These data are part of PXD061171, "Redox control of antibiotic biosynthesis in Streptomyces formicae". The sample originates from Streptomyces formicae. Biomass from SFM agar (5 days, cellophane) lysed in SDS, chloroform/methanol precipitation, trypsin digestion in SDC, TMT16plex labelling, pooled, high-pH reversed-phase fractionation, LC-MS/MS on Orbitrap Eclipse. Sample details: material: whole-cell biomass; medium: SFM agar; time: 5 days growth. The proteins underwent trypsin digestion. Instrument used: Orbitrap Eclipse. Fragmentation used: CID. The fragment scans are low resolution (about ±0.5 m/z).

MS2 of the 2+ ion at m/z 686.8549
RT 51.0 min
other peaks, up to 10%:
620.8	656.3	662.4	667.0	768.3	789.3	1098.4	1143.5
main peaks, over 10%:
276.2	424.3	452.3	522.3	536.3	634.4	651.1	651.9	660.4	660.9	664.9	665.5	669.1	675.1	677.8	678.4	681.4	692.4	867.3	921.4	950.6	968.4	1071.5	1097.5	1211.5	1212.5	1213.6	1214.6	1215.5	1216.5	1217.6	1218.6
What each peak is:
276.2,y2 +TR
692.4,y6
921.4,y9 +GGD
452.3,b1 +(+304.21)-F
681.4,b4 +GGD
768.3,b5 +S
867.3,b6 +V
968.4,b7 +T
1097.5,b8 +E
950.6,b7-H2O
424.3,a1
677.8,parent-H2O++
1098.4,b8 M+1
Best candidate: (+304.21)-FGGDSVTETR
Posterior probability: 99%
Mods: a TMTpro tag on the N-terminus; Precursor mass error: -0.2 ppm; Matched intensity: 46%; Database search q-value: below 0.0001; From protein: Chorismate synthase (aroC, A0A291Q388)